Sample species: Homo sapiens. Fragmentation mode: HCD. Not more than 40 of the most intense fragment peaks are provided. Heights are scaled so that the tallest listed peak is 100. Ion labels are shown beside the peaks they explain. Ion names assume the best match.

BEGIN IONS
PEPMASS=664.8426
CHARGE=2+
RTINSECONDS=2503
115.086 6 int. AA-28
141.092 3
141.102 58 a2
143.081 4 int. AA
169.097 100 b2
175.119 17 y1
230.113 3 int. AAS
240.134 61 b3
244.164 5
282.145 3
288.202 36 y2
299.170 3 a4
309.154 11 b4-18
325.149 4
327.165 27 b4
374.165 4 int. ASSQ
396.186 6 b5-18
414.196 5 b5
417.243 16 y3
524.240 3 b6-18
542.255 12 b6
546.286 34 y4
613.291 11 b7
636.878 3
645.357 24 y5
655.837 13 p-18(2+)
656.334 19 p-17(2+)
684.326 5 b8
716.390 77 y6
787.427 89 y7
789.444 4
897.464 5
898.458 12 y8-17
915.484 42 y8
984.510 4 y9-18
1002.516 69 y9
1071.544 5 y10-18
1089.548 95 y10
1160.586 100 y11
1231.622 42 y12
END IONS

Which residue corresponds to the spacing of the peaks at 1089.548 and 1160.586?
Delta = 71.038; match: alanine (A) (residue mass 71.037).

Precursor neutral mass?
1327.671 Da [(m/z − 1.00728) × 2].

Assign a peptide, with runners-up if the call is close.
PAASSQAAVEELR - 0.99